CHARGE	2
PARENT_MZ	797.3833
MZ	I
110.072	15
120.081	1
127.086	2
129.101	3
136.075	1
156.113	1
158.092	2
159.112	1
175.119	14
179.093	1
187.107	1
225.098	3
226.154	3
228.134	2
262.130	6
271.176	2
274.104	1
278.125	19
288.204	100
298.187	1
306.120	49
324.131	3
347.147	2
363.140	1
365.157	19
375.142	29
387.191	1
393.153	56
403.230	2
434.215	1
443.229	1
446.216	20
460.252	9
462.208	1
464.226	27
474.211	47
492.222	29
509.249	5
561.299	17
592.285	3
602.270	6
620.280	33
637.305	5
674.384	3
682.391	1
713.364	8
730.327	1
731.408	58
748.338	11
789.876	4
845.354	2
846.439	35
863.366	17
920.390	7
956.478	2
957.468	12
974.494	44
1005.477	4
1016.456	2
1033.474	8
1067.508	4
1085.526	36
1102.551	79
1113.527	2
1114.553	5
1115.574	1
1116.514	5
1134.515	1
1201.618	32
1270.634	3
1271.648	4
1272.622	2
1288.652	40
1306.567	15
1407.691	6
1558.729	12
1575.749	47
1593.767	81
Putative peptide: [Gln->pyro-Glu]-QGHSVQQDGLTGDLR, confident, 99%
Modified residues: cyclisation to pyroglutamate on the N-terminus
Monoisotopic mass: 1592.7543 Da
Intensity explained: 88%
Ions assigned:
288.204: y(2)
1593.767: precursor
1102.551: y(10)
731.408: y(7)
393.153: b(4)
306.120: b(3)
474.211: b(5)-H2O
974.494: y(9)
1288.652: y(12)
1085.526: y(10)-NH3
846.439: y(8)
620.280: b(6)
1201.618: y(11)
375.142: b(4)-H2O
492.222: b(5)
464.226: a(5)
365.157: a(4)
278.125: a(3)
863.366: b(8)
561.299: y(5)
110.072: imm(H)
1306.567: b(13)
175.119: y(1)
957.468: y(9)-NH3
748.338: b(7)
460.252: y(4)
1033.474: b(10)
713.364: y(13)^2+
920.390: b(9)
1407.691: y(13)-H2O
602.270: b(6)-H2O
1116.514: b(11)-H2O
1271.648: y(12)-H2O iso1
1005.477: a(10)
674.384: y(6)
592.285: a(6)
225.098: int(HS)
1270.634: y(12)-H2O
403.230: y(3)
845.354: b(8)-H2O
956.478: y(9)-H2O
271.176: y(2)-NH3
158.092: y(1)-NH3
228.134: int(VQ)
159.112: int(SV-CO)
1134.515: b(11)
443.229: y(4)-NH3
187.107: int(SV)
274.104: int(TGD)
730.327: b(7)-H2O
387.191: int(DGLT)

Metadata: organism=Enterobacter cloacae. The protein sample was treated with trypsin for digestion. For these measurements the instrument was Q Exactive Plus. Fragment peaks have been charge-reduced to 1+ wherever their charge could be determined.